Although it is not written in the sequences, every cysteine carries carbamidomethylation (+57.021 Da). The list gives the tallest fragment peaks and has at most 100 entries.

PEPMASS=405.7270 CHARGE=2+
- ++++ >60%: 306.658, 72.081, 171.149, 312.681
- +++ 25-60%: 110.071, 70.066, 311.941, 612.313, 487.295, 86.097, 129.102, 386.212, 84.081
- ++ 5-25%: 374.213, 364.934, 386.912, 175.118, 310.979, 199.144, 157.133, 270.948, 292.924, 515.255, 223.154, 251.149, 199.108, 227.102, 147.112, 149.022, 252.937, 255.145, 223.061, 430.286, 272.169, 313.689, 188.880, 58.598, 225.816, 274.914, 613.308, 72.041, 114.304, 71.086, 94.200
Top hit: VVPENPR, probability 99%
Modified residues: none | Precursor error: -0.1 ppm | Matched intensity: 44% | Backbone bonds with an ion: 5 of 6 | Protein: Alanine--tRNA ligase (alaS, A0ABN3ZBS1) | Residues: 56-62 | Species: Bacillus atrophaeus | Neutral mass: 809.439 Da | Order not shown by the fragments: none
Matched peaks:
ion	m/z
imm(P)	70.07
imm(V)	72.08
a2	171.15
y1	175.12
int PE-CO	199.11
b2	199.14
int PE	227.10
y2-NH3	255.15
y2	272.17
y5++	306.66
y3	386.21
y4	515.26
y5	612.31

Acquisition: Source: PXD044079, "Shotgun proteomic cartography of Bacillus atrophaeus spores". Organism: Bacillus atrophaeus ATCC 9372. Shotgun proteomics was used to catalogue the proteome of Bacillus atrophaeus spores, a biological indicator used to test decontamination procedures. Four spore protein samples were analysed. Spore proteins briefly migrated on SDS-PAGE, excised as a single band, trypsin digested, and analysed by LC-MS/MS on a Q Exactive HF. Proteolytic enzyme: trypsin. Spectra from Q Exactive HF.